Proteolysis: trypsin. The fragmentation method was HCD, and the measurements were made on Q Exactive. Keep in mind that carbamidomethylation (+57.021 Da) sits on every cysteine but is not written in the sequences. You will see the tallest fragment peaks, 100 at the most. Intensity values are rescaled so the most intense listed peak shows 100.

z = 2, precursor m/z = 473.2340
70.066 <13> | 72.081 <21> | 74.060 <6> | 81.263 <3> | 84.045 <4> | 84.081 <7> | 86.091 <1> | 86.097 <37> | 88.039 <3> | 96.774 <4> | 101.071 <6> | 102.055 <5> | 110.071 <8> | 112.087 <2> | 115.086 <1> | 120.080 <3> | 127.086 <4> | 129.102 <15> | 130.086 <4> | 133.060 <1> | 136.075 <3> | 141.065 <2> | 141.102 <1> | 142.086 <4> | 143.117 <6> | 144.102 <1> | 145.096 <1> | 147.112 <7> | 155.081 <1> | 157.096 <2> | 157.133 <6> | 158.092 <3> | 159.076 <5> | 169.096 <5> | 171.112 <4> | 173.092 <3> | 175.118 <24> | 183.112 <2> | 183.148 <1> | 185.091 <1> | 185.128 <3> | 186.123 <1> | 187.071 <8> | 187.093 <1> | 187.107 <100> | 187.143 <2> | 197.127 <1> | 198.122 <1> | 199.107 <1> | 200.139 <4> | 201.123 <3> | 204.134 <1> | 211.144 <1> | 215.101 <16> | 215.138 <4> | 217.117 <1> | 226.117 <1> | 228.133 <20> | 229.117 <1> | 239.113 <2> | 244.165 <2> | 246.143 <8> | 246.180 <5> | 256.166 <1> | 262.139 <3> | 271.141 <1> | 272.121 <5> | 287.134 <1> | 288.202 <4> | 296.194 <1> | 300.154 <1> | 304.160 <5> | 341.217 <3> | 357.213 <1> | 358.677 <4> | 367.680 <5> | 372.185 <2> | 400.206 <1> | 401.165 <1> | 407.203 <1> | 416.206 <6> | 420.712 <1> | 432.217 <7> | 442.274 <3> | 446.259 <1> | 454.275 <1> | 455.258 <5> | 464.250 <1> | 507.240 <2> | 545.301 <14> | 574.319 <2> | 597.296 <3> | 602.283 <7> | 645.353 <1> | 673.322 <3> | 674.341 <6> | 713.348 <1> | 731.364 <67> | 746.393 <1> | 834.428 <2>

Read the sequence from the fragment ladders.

The precursor is at m/z 473.2340, its charge is 2+, and its neutral mass is 944.453 Da.

y ions in order from the C-terminus, measured from water plus a proton (19.018):
y1 175.118: +156.100 = R
y2 304.160: +129.042 = E
y3 432.217: +128.057 = Q
y4 545.301: +113.084 = L/I
y5 674.341: +129.040 = E
y6 731.364: +57.023 = G
MH+ exceeds the last y ion by 214.10, corresponding to a gap consistent with D + V

We read the b series from the N-terminus, starting from a proton (1.007):
b2 215.101: +214.094 = a gap consistent with D + V
b3 272.121: +57.020 = G
b4 401.165: +129.044 = E

These singly charged ions give only part of the sequence: [214.094 Da]GELQER. L stands for leucine or isoleucine, which have the same mass.

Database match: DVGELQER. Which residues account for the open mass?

Gap 214.094 -> DV (214.095)
Peptide mass: 944.456 Da (calculated).

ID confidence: 0.99
Ion assignments: 72.081 (V immonium) | 84.045 (E-H2O immonium) | 86.097 (L/I immonium) | 88.039 (a1+) | 101.071 (Q immonium) | 102.055 (E immonium) | 112.087 (R-NH3 immonium) | 129.102 (internal VG-CO) | 157.096 (internal VG) | 158.092 (y1-NH3+) | 159.076 (internal GE-CO) | 175.118 (y1+) | 187.071 (internal GE) | 187.107 (a2+) | 215.101 (b2+) | 272.121 (b3+) | 287.134 (y2-NH3+) | 300.154 (internal GEL) | 304.160 (y2+) | 401.165 (b4+) | 407.203 (y7-NH3++) | 432.217 (y3+) | 545.301 (y4+) | 674.341 (y5+) | 713.348 (y6-H2O+) | 731.364 (y6+)